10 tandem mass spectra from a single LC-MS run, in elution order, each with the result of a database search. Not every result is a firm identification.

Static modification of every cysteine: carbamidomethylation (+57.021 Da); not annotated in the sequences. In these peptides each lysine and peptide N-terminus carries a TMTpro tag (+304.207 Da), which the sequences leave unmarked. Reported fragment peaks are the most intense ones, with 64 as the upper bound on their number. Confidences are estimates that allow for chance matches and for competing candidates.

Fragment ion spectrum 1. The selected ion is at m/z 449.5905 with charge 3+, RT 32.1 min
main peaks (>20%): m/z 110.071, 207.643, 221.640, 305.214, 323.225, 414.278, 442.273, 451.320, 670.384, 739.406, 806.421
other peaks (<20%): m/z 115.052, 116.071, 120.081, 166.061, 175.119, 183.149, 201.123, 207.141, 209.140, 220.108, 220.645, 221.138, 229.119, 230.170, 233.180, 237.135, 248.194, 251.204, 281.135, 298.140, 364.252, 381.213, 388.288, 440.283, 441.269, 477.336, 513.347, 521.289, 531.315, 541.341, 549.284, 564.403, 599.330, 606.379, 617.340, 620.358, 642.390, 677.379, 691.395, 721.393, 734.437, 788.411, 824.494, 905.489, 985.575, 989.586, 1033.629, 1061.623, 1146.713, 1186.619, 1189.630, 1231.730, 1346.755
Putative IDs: not identified
Measured neutral mass: 1345.750 Da

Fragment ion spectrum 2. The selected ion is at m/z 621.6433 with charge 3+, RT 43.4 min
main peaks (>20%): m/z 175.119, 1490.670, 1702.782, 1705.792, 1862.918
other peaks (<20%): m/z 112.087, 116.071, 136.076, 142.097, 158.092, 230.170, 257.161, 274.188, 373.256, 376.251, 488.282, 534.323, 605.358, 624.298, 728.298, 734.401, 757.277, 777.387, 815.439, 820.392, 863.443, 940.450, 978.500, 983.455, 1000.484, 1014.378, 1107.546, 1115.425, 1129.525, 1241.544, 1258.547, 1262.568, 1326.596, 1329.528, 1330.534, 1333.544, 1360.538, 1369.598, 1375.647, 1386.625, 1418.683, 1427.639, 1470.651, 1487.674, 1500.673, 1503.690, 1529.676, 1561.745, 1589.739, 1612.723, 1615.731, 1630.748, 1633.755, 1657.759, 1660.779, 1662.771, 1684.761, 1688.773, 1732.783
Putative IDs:
  ATGAEEYAQQDVVR, carrying a sodium ion in place of a proton (+21.982 Da) at an undetermined site: probable
Measured neutral mass: 1861.908 Da
Peak labels: imm(R-NH3) = 112.087 | imm(Y) = 136.076 | y1-NH3 = 158.092 | y1 = 175.119 | y2-NH3 = 257.161 | y2 = 274.188 | y3 = 373.256 | b1 = 376.251 | y4 = 488.282 | b3 = 534.323 | b4 = 605.358 | b5 = 734.401 | y7 = 815.439 | y8 = 978.500 | y9 = 1129.525 | y10-NH3 = 1241.544 | y12-NH3 = 1369.598 | b10 = 1375.647 | y12 = 1386.625 | y13-NH3 = 1470.651 | y13 = 1487.674 | b11 = 1490.670 | a12 = 1561.745 | b12 = 1589.739 | p = 1862.918

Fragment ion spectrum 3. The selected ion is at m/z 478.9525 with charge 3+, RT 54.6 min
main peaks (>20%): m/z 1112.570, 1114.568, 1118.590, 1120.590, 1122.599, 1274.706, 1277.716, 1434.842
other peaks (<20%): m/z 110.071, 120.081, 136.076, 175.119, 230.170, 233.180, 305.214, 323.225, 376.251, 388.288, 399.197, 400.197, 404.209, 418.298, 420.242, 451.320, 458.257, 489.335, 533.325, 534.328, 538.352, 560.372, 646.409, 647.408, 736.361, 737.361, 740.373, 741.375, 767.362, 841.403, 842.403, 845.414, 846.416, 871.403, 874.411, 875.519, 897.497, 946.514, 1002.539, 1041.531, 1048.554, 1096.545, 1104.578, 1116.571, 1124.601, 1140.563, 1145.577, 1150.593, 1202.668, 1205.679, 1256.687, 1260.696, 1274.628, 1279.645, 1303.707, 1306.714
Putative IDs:
  ALASIDSK with a sodium ion in place of a proton (+21.982 Da); the site is not settled: uncertain
Measured neutral mass: 1433.836 Da
Peak labels: tag ion = 305.214 | b1 = 376.251 | y1 = 451.320 | b2 = 489.335 | y2 = 538.352 | b3 = 560.372 | b4 = 647.408 | b6 = 897.497 | y6 = 946.514 | p = 1434.842

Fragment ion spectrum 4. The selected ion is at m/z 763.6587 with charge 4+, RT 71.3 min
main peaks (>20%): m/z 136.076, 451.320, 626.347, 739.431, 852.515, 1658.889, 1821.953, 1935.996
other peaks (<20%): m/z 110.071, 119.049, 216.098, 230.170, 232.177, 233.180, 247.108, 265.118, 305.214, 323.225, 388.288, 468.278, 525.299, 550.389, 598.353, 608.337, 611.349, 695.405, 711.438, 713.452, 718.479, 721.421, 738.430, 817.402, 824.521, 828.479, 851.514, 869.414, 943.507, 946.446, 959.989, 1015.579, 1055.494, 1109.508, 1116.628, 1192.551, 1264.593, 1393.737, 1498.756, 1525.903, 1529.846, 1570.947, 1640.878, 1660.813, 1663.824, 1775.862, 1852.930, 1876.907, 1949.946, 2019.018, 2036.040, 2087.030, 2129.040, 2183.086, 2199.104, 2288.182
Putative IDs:
  YGTLIYTNYEN(-17.03)GKDDYVK: favoured
Measured neutral mass: 3050.606 Da
Peak labels: imm(Y) = 136.076 | int TN = 216.098 | int YT-H2O = 247.108 | int YT = 265.118 | tag ion = 305.214 | y1 = 451.320 | b1 = 468.278 | b2 = 525.299 | y2 = 550.389 | a3 = 598.353 | b3-H2O = 608.337 | b3 = 626.347 | a4 = 711.438 | y3 = 713.452 | b4-H2O = 721.421 | b4 = 739.431 | a5 = 824.521 | y4 = 828.479 | b5 = 852.515 | y5 = 943.507 | y11-NH3++ = 959.989 | b6 = 1015.579 | b7 = 1116.628 | b9 = 1393.737 | y8 = 1529.846 | y9-H2O = 1640.878 | y9 = 1658.889 | y10 = 1821.953 | y11 = 1935.996 | y12-H2O = 2019.018 | y13-NH3 = 2183.086

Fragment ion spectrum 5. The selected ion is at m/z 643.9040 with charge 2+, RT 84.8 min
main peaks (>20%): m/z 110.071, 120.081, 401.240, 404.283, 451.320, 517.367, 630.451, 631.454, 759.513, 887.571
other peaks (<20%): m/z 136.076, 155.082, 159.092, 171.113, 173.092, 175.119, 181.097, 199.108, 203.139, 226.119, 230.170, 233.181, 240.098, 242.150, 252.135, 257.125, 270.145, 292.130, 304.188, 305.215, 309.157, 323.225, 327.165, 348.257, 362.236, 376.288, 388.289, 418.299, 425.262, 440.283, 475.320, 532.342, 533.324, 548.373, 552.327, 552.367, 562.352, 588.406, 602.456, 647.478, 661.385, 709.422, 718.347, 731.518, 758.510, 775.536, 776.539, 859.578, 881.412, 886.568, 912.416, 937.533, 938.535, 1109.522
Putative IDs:
  VIIQQPTAL: secure
Measured neutral mass: 1285.793 Da
Peak labels: y2 = 203.139 | int PTA-H2O = 252.135 | int PTA = 270.145 | y3 = 304.188 | tag ion = 305.215 | int QPT-H2O = 309.157 | int QPT = 327.165 | a1 = 376.288 | y4 = 401.240 | b1 = 404.283 | b2 = 517.367 | a3 = 602.456 | b3 = 630.451 | b4 = 758.510 | b5 = 886.568

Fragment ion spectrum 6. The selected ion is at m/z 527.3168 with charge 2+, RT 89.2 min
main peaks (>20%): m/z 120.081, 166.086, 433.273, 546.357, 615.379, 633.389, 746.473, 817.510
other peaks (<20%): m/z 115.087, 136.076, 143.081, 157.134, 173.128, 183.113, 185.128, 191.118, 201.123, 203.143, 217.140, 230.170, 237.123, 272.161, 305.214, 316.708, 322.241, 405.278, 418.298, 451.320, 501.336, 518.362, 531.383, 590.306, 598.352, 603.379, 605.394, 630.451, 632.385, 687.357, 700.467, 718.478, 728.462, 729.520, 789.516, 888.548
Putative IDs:
  QISIAAF: uncertain
  QLSLAAF: uncertain
The I/L forms fit the peaks equally well.
Measured neutral mass: 1052.619 Da
Peak labels for the first candidate: int AA-CO = 115.087 | imm(F) = 120.081 | int AA = 143.081 | int IA-CO = 157.134 | y1 = 166.086 | int IS-CO = 173.128 | int IS-H2O = 183.113 | int IA = 185.128 | int IS = 201.123 | y2 = 237.123 | int SIA = 272.161 | tag ion = 305.214 | a1 = 405.278 | b1 = 433.273 | a2 = 518.362 | b2 = 546.357 | a3 = 605.394 | b3-H2O = 615.379 | b3 = 633.389 | a4 = 718.478 | b4-H2O = 728.462 | b4 = 746.473 | a5 = 789.516 | b5 = 817.510 | b6 = 888.548

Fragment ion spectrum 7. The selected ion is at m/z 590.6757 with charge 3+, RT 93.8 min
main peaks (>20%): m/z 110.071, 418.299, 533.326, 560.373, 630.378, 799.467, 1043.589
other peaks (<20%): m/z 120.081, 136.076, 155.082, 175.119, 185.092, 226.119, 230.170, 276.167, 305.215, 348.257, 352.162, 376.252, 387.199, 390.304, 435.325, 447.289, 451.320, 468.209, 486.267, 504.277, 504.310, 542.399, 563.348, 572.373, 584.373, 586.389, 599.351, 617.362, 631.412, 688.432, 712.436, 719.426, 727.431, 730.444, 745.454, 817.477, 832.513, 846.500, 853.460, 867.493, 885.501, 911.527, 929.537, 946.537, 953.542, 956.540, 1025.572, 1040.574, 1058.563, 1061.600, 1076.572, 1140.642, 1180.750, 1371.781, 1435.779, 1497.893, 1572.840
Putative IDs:
  LDPPPFS(-18.01)LIVETR: favoured
  LDPPPFSLIVE(-18.01)TR: outside chance
Same sequence; the site is what is uncertain.
Measured neutral mass: 1769.005 Da
Peak labels for the first candidate: imm(F) = 120.081 | y1 = 175.119 | y2 = 276.167 | tag ion = 305.215 | y3-H2O = 387.199 | a1 = 390.304 | b1 = 418.299 | y4-H2O = 486.267 | y4 = 504.277 | b2 = 533.326 | y5-H2O = 599.351 | y5 = 617.362 | b3 = 630.378 | y6-H2O = 712.436 | b4 = 727.431 | y6 = 730.444 | y7 = 799.467 | y8 = 946.537 | b6-H2O = 953.542 | y9-H2O = 1025.572 | b7 = 1040.574 | y9 = 1043.589 | y10 = 1140.642

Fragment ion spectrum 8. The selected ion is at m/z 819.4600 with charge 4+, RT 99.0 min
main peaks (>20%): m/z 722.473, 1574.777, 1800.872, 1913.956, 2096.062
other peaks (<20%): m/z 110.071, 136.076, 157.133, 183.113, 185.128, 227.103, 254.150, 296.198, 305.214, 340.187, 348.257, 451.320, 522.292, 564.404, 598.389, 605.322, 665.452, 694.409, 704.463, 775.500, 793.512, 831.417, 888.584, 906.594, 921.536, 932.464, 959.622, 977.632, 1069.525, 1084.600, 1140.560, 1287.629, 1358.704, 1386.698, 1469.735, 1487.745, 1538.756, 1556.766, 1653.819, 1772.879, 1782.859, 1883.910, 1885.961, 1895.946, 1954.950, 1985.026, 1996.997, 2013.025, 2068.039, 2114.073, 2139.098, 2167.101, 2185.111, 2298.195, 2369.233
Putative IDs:
  DANPETHAFVTSPEIVTALAIAGTLK: secure
Measured neutral mass: 3273.811 Da
Peak labels: imm(H) = 110.071 | int AL-CO = 157.133 | int AL = 185.128 | int PE = 227.103 | tag ion = 305.214 | int PEI = 340.187 | y1 = 451.320 | y2 = 564.404 | b3 = 605.322 | y3 = 665.452 | y4-H2O = 704.463 | y4 = 722.473 | y5-H2O = 775.500 | y5 = 793.512 | b5 = 831.417 | y6-H2O = 888.584 | y6 = 906.594 | b6 = 932.464 | y7-H2O = 959.622 | y7 = 977.632 | b7 = 1069.525 | b8 = 1140.560 | b9 = 1287.629 | a10 = 1358.704 | b10 = 1386.698 | b11-H2O = 1469.735 | b11 = 1487.745 | b12-H2O = 1556.766 | b12 = 1574.777 | b13-H2O = 1653.819 | a14 = 1772.879 | b14-H2O = 1782.859 | b14 = 1800.872 | a15 = 1885.961 | b15-H2O = 1895.946 | b15 = 1913.956 | a16 = 1985.026 | b16 = 2013.025 | b17-H2O = 2096.062 | b17 = 2114.073 | b18-H2O = 2167.101 | b18 = 2185.111 | b19 = 2298.195 | b20 = 2369.233

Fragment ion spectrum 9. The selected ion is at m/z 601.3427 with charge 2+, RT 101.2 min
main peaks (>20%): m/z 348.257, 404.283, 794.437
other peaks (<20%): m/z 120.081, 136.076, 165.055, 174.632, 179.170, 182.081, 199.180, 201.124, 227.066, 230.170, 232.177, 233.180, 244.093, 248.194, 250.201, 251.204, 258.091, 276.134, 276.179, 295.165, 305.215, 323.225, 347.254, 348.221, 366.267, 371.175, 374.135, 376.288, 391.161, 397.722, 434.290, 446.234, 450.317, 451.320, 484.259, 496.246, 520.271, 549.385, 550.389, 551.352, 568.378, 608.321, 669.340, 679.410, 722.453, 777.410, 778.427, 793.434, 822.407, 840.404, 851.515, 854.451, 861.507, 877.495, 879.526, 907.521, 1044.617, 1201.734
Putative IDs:
  VFQDLLY: secure
Measured neutral mass: 1200.671 Da
Peak labels: imm(F) = 120.081 | imm(Y) = 136.076 | y1 = 182.081 | int QD = 244.093 | int FQ = 276.134 | y2 = 295.165 | tag ion = 305.215 | a1 = 376.288 | int FQD = 391.161 | b1 = 404.283 | b2 = 551.352 | b3 = 679.410 | b4-NH3 = 777.410 | b4 = 794.437 | a5 = 879.526 | b5 = 907.521

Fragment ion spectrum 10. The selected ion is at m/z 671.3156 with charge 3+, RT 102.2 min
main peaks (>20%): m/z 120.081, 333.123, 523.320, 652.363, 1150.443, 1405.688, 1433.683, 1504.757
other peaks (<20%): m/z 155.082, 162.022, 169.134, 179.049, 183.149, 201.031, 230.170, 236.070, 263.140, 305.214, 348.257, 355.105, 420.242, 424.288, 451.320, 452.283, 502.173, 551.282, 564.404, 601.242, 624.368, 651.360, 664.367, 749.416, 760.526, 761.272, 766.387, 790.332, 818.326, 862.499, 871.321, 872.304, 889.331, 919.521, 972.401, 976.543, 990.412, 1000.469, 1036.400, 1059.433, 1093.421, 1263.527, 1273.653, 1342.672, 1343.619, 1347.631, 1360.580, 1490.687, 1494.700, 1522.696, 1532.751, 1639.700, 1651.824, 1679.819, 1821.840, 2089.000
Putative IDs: none found
Measured neutral mass: 2010.925 Da

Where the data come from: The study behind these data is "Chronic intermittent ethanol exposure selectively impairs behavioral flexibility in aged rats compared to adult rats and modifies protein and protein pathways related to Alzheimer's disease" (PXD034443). Taxonomy: Rattus norvegicus. enzyme=trypsin. Spectra were acquired on Q Exactive HF.